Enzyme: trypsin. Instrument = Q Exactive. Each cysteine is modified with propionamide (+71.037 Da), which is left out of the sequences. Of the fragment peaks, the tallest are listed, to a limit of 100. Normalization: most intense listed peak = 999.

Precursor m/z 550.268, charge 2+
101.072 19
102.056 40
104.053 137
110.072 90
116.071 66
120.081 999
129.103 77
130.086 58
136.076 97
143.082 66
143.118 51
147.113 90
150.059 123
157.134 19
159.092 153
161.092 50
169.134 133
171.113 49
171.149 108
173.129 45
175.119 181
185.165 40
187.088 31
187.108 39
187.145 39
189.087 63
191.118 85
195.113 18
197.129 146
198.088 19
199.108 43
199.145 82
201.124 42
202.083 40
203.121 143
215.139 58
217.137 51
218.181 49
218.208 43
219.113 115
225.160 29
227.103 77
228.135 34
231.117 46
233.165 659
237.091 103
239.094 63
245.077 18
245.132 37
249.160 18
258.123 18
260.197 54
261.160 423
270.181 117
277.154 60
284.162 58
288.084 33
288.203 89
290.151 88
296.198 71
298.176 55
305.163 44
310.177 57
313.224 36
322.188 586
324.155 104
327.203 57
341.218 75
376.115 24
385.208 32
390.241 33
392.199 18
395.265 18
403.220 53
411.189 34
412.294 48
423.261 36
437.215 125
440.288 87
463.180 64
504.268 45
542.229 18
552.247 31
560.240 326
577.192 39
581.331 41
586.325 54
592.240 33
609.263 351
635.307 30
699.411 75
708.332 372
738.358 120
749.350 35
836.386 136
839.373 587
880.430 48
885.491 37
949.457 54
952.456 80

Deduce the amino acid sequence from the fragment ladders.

Charge 2+ and m/z 550.268 put the neutral mass of the precursor at 1098.521 Da.

Starting from water plus a proton (19.018), the y series reads from the C-terminus:
y1 175.119: +156.101 = R
y2 322.188: +147.069 = F
y3 437.215: +115.027 = D
y4 552.247: +115.032 = D
y5 609.263: +57.016 = G
y6 708.332: +99.069 = V
y7 839.373: +131.041 = M
y8 952.456: +113.083 = L/I
The last y ion falls 147.07 short of MH+, which corresponds to F

The b ladder begins at 1.007 (a proton) and is read from the N-terminus:
b2 261.160: +260.153 = a gap that may be F + L/I (this step gives no order)
b3 392.199: +131.039 = M

Matched to FLMVGDDFR, 1098.517 Da calc. These steps cannot tell L from I.

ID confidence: 99%
Assignments: 104.053 M immonium | 120.081 F immonium | 175.119 y1 | 203.121 int(MV-CO) | 217.137 int(LM-CO) | 231.117 int(MV) | 233.165 a2 | 245.132 int(LM) | 261.160 b2 | 288.084 int(GDD) | 305.163 y2-NH3 | 322.188 y2 | 392.199 b3 | 411.189 y7-H2O²⁺ | 437.215 y3 | 552.247 y4 | 592.240 y5-NH3 | 609.263 y5 | 708.332 y6 | 839.373 y7 | 952.456 y8